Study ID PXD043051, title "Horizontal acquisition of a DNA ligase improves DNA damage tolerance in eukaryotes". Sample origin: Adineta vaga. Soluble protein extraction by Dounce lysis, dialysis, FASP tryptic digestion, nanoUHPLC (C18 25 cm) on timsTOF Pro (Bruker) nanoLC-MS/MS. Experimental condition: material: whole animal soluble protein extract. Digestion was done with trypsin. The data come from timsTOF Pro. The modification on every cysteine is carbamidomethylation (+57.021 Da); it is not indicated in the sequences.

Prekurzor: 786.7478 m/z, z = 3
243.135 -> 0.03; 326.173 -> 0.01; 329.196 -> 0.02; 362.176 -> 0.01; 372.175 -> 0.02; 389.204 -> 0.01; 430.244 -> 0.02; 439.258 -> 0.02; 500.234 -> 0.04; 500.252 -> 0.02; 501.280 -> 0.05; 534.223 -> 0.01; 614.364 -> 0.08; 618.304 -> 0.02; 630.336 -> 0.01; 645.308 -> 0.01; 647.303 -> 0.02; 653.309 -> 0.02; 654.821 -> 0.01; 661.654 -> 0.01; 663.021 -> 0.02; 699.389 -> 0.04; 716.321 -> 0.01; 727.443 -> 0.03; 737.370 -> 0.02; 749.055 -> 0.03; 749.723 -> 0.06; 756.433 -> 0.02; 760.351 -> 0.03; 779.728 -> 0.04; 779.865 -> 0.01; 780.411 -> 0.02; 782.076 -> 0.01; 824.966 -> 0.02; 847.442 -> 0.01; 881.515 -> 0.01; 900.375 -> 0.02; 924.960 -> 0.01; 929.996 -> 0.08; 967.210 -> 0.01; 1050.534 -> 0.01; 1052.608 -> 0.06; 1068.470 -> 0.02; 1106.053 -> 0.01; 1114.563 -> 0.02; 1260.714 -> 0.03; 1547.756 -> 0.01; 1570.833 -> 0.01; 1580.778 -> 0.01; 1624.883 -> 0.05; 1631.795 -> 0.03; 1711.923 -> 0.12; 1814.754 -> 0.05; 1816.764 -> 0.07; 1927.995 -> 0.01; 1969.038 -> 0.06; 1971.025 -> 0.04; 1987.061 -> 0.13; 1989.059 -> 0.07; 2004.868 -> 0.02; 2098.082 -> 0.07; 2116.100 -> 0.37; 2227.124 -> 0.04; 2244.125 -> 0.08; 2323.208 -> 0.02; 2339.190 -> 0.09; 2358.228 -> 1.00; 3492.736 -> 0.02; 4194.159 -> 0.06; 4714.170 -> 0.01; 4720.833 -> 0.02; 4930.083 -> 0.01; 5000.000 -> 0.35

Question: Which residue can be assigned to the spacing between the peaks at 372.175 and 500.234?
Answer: Measured gap 128.059 versus residue mass 128.059: a match to glutamine (Q).

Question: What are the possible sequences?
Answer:
1) IEEQFSNLHAHPDIIIATPGR (near certain)

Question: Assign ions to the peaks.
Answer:
b(2)	243.135
int PDI	326.173
y(3)	329.196
b(3)	372.175
y(4)	430.244
int PDII	439.258
b(4)	500.234
y(5)	501.280
int EEQF	534.223
y(6)	614.364
b(11)-NH3^2+	645.308
b(5)	647.303
y(18)^3+	663.021
y(13)^2+	699.389
b(6)-H2O	716.321
y(7)	727.443
y(20)^3+	749.055
y(17)^2+	929.996
y(10)	1052.608
y(20)-NH3^2+	1114.563
y(12)	1260.714
y(15)	1624.883
b(14)	1631.795
y(16)	1711.923
y(18)-H2O	1969.038
y(18)	1987.061
y(19)-H2O	2098.082
y(19)	2116.100
y(20)-H2O	2227.124
prec	2358.228